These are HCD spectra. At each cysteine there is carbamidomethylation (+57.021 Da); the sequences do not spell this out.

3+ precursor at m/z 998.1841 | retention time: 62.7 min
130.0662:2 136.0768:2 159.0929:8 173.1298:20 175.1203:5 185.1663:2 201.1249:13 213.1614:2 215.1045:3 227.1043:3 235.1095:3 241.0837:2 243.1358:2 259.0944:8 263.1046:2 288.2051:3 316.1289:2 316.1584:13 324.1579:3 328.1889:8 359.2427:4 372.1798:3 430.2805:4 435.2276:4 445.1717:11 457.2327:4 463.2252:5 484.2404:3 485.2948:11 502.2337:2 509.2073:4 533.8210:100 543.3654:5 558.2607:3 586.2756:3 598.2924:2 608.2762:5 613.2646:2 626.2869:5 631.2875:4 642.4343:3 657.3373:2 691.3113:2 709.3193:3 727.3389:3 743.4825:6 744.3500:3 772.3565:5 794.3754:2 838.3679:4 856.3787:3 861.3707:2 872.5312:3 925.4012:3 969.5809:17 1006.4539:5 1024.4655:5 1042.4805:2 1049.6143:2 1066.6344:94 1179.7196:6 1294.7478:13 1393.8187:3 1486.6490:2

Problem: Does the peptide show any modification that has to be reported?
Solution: No, none to report.

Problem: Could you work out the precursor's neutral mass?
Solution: The value is 2991.530 Da, the product of (m/z − 1.00728) and 3.

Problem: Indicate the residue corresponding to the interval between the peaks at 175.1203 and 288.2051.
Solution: With a residue mass of 113.0841, leucine or isoleucine (L/I) matches the gap of 113.0848.

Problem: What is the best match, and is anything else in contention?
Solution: TVDFYTESVWEELVDLPPETVLAALR
Reliability: firm, 99%

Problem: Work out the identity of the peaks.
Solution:
| m/z | ion |
|---|---|
| 136.0768 | imm(Y) |
| 159.0929 | imm(W) |
| 173.1298 | a2 |
| 175.1203 | y1 |
| 185.1663 | int. LV-CO |
| 201.1249 | b2 |
| 213.1614 | int. LV |
| 215.1045 | int. VD |
| 227.1043 | int. PE |
| 235.1095 | int. DF-CO |
| 241.0837 | int. EE-H2O |
| 243.1358 | int. EL |
| 259.0944 | int. EE |
| 263.1046 | int. DF |
| 288.2051 | y2 |
| 316.1289 | int. WE |
| 324.1579 | int. PPE |
| 328.1889 | int. LVD |
| 359.2427 | y3 |
| 372.1798 | int. EEL |
| 430.2805 | y4 |
| 435.2276 | a4 |
| 445.1717 | int. WEE |
| 457.2327 | int. ELVD |
| 463.2252 | b4 |
| 485.2948 | y9(2+) |
| 502.2337 | int. ESVW |
| 533.8210 | y10(2+) |
| 543.3654 | y5 |
| 558.2607 | int. WEEL |
| 598.2924 | a5 |
| 608.2762 | b5-H2O |
| 626.2869 | b5 |
| 642.4343 | y6 |
| 709.3193 | b6-H2O |
| 727.3389 | b6 |
| 743.4825 | y7 |
| 838.3679 | b7-H2O |
| 856.3787 | b7 |
| 872.5312 | y8 |
| 925.4012 | b8-H2O |
| 969.5809 | y9 |
| 1024.4655 | b9-H2O |
| 1042.4805 | b9 |
| 1049.6143 | y10-NH3 |
| 1066.6344 | y10 |
| 1179.7196 | y11 |
| 1294.7478 | y12 |
| 1393.8187 | y13 |
| 1486.6490 | b12 |

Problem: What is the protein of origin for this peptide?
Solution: Probable methyltransferase-like protein 25 (METTL25, Q8N6Q8), residues 38 to 63.

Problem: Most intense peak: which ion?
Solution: m/z 533.8210 is y10(2+): the last 10 residues (PPETVLAALR), charge 2+.